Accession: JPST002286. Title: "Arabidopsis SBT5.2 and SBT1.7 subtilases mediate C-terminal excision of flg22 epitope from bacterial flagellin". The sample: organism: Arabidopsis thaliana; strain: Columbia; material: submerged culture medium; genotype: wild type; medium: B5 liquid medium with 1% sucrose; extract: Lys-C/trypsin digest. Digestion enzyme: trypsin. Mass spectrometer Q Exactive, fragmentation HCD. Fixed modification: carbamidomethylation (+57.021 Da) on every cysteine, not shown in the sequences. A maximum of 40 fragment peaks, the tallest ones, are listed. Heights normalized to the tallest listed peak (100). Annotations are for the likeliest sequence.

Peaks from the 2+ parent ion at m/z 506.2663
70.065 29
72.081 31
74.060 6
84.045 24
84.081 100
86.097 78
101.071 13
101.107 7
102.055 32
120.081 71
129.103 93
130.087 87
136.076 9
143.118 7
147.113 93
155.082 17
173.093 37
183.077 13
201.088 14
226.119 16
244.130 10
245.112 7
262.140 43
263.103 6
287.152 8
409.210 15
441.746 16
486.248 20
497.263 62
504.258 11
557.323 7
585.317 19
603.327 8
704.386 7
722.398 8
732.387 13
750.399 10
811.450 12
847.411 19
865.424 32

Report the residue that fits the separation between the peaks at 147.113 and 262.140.
Here the gap is 115.027, a match for aspartate (D) with its residue mass of 115.027.

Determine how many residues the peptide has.
The peptide has 8 residues.

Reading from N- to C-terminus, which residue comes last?
K = lysine.

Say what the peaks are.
{"imm. V": 72.081, "imm. E-H2O": 84.045, "imm. K-NH3": 84.081, "imm. K": 101.107, "a1": 102.055, "imm. F": 120.081, "y1-H2O": 129.103, "y1-NH3": 130.087, "y1": 147.113, "a2": 173.093, "b2-H2O": 183.077, "b2": 201.088, "y2-H2O": 244.130, "y2-NH3": 245.112, "y2": 262.140, "internal FD": 263.103, "y3": 409.210, "y7 2+": 441.746, "b4-H2O": 486.248, "precursor-H2O 2+": 497.263, "b4": 504.258, "b5-H2O": 585.317, "b5": 603.327, "a6": 722.398, "b6-H2O": 732.387, "b6": 750.399, "y6": 811.450, "b7-H2O": 847.411, "b7": 865.424}

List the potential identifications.
1) EAFRVFDK: almost certain

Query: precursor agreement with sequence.
The calculated value is m/z 506.2665, and the resulting error is -0.5 ppm.

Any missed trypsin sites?
Total missed: 1 (after R4).

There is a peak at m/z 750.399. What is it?
You are looking at b6 at m/z 750.399, which corresponds to the first 6 residues (EAFRVF), charge 1+.